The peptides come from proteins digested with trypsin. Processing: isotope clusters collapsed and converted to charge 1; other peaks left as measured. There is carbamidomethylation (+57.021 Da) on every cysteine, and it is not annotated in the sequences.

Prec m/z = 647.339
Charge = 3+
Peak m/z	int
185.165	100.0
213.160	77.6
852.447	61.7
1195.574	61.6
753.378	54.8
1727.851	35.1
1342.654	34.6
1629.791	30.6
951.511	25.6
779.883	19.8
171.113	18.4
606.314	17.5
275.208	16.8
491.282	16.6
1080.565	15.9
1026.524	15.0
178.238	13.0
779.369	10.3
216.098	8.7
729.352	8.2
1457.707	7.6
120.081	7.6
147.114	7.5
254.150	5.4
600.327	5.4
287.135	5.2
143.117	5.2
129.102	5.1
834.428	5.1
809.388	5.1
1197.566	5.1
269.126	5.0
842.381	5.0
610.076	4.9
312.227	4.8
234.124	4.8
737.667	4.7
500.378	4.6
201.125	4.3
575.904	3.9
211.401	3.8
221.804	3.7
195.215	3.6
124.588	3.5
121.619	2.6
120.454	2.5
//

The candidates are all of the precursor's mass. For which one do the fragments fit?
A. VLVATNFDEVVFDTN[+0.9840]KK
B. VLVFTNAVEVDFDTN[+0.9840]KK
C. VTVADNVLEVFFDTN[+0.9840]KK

Final answer: A, VLVATNFDEVVFDTN[+0.9840]KK. b and y ions that find a matching peak: 14 for A, 9 for B and 6 for C.

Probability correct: 98%
Fragment annotation: {"120.08": "imm(F)", "129.10": "y1-H2O", "143.12": "int. VA-CO", "147.11": "y1", "171.11": "int. VA", "185.17": "a2", "213.16": "b2", "216.10": "int. TN", "269.13": "int. ATN-H2O", "275.21": "y2", "287.14": "int. ATN", "312.23": "b3", "491.28": "y4", "606.31": "y5", "753.38": "y6", "779.37": "y13++", "834.43": "y7-H2O", "852.45": "y7", "951.51": "y8", "1080.57": "y9", "1195.57": "y10", "1342.65": "y11", "1727.85": "y15"}